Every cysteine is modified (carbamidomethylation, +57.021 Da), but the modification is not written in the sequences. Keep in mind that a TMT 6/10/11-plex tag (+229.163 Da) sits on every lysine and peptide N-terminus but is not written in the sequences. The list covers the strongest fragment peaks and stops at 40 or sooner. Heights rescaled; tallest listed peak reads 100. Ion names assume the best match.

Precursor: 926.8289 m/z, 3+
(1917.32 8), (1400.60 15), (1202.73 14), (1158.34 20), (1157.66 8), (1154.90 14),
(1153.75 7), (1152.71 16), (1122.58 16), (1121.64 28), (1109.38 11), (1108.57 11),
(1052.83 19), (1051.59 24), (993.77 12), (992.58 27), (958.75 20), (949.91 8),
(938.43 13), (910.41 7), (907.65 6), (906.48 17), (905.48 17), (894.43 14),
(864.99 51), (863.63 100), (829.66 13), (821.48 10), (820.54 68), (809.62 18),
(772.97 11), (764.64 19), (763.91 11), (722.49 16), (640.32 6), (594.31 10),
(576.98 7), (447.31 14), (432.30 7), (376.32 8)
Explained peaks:
- 376.32: y1 +K
- 447.31: y2 +A
- 594.31: y3 +F
- 863.63: y6 +PAT
- 432.30: y6++
- 992.58: y7 +E
- 1121.64: y8 +E
- 938.43: b6
- 1051.59: b7 +L
- 1152.71: b8 +T
- 576.98: b8++
- 722.49: b11++ +SGF
- 772.97: b12++ +T
- 829.66: b13++ +L
- 894.43: b14++ +E
- 958.75: b15++ +E
- 763.91: b12-H2O++
- 820.54: b13-H2O++
- 1157.66: b19-H2O++
- 910.41: a6
- 993.77: y7 M+1
- 1122.58: y8 M+1
- 1153.75: b8 M+1
Rank 1: MYETALLTSGFTLEEPATFAK - 90%
Precursor mass error: +1.6 ppm | Explained intensity: 63% | Cleavages seen: 11 of 20 | Protein: Heat shock cognate protein 80 (PAPYR_10230, A0ABQ8UAM0) | Location: 643-663

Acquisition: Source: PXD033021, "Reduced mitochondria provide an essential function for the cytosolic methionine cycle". The sample comes from Paratrimastix pyriformis. The sample: material: cells; tmt channels: differential centrifugation subcellular fractions (LOPIT). Proteins were cut into peptides with trypsin. Instrument = Orbitrap Fusion; fragmentation = CID. MS2 resolution: low (0.5 m/z tolerance).